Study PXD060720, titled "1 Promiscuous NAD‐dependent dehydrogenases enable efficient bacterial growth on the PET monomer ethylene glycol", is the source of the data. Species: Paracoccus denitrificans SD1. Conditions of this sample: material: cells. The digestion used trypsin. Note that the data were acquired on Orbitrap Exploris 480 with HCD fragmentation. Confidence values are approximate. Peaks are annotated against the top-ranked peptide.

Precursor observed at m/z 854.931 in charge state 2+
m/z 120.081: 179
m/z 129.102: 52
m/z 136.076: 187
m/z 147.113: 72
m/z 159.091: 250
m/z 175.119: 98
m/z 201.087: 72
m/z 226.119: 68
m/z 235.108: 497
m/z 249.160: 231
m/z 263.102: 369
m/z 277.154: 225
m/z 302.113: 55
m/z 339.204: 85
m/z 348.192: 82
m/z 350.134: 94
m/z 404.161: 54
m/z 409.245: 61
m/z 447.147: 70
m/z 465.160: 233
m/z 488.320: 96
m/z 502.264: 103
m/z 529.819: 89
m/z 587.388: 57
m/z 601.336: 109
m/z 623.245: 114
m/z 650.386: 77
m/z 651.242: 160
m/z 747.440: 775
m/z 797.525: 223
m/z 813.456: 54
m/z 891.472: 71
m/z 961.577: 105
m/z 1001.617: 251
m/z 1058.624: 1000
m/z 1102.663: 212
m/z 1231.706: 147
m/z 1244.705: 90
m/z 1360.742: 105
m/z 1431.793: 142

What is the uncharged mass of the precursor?
Using (m/z − 1.00728) × 2, the mass is 1707.847 Da.

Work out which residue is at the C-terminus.
K, that is, lysine.

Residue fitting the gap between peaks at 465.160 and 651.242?
A residue mass of 186.079, that of tryptophan (W), matches the observed gap of 186.082.

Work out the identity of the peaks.
120.081: F immonium; 129.102: y1-H2O; 136.076: Y immonium; 147.113: y1; 159.091: W immonium; 226.119: internal-PQ; 235.108: a2; 263.102: b2; 302.113: internal-DW; 339.204: internal-IPQ; 350.134: b3; 409.245: y3; 447.147: b4-H2O; 465.160: b4; 502.264: internal-PQLY; 529.819: y9++; 601.336: internal-PQLYV; 623.245: a5; 650.386: y5; 651.242: b5; 747.440: y6; 961.577: y8; 1058.624: y9; 1244.705: y10

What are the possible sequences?
DFSDWPTIPQLYVK
Probability correct: 99%
Other candidates: none
Probably mixed in: IYAEETFGPIVSIIR, charge 2, m/z 854.47; its peaks: 175.119: y1; 277.154: b2; 348.192: b3; 488.320: y4; 587.388: y5; 797.525: y7; 1001.617: y9; 1102.663: y10; 1231.706: y11; 1360.742: y12; 1431.793: y13